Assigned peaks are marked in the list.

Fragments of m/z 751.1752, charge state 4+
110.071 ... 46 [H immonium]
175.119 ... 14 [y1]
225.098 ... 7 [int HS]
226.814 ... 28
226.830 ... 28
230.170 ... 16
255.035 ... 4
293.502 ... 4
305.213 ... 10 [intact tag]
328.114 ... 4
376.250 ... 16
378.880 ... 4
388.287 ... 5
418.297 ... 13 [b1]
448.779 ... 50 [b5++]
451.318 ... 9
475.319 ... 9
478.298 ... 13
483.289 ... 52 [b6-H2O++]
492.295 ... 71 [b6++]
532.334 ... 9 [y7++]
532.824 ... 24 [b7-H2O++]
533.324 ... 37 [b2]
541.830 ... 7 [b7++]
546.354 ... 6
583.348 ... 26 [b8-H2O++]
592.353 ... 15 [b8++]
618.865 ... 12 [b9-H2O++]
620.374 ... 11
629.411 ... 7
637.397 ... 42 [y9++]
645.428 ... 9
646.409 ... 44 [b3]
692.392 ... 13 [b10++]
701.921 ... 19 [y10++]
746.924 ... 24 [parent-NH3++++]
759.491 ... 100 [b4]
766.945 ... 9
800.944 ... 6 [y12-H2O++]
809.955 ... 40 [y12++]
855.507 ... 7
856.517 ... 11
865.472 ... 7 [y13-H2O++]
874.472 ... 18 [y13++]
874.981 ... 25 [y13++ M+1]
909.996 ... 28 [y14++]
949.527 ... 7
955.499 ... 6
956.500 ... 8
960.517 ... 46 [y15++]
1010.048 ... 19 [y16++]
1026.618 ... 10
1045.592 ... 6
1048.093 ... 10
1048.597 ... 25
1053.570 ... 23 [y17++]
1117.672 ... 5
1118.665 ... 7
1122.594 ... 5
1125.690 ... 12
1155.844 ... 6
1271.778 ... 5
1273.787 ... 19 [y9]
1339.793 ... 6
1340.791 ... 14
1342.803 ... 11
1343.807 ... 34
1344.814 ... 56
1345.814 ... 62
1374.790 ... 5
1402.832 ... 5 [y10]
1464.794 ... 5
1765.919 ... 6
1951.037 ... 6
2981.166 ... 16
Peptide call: [TMTpro]-LDLLHSVTAESEEPLSAGQIK[TMTpro]R 99%
Mods: a TMTpro tag on the N-terminus and a TMTpro tag on K21; Calculated monoisotopic mass: 3000.6741 Da; Backbone bonds with an ion: 14 of 21; Neutral mass: 3000.672 Da; Order not fixed by the main ion series: S11-E12, P14-L15, S16-K21

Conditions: enzyme=trypsin. The instrument in this experiment was Orbitrap Fusion Lumos.